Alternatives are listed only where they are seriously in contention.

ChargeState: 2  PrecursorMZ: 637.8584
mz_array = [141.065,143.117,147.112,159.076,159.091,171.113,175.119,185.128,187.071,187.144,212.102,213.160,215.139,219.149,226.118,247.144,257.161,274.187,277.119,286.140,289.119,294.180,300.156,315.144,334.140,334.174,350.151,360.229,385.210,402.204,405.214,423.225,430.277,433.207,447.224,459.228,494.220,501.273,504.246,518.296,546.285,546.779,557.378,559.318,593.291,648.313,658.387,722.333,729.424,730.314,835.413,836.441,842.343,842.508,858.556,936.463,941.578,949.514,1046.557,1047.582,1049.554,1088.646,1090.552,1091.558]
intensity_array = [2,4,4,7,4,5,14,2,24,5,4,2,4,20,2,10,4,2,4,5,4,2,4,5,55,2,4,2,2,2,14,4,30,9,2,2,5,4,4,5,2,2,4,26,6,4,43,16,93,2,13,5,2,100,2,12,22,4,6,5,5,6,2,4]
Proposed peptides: {"GEFVLAVEGVVR": 0.99}
Mods: none; Theoretical neutral mass: 1273.7030 Da; Bond coverage: 9 of 11; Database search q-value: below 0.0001; Source protein: Aspartate--tRNA(Asp/Asn) ligase (aspS, Q6MI59); Position in protein: 109-120; Organism: Bdellovibrio bacteriovorus; Stretches of unproven order: G1-E2, G9-V10
Fragment annotation:
ion	m/z
int AV-CO	143.12
a2	159.08
int AV	171.11
y1	175.12
int LA	185.13
b2	187.07
int VL	213.16
int FV-CO	219.15
int FV	247.14
y2-NH3	257.16
y2	274.19
int EF	277.12
int VEG	286.14
int AVE	300.16
b3	334.14
int FVL	360.23
int VEGV	385.21
a4	405.21
y4	430.28
b4	433.21
y5	559.32
y6	658.39
y7	729.42
y8	842.51
y9	941.58
y10	1088.65

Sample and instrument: Sample conditions: organism: Bdellovibrio bacteriovorus; material: cells; extract: whole cell extract; method: Q Exactive, HCD, 120 min gradient. Digestion was done with trypsin. The peptide ions were fragmented by HCD.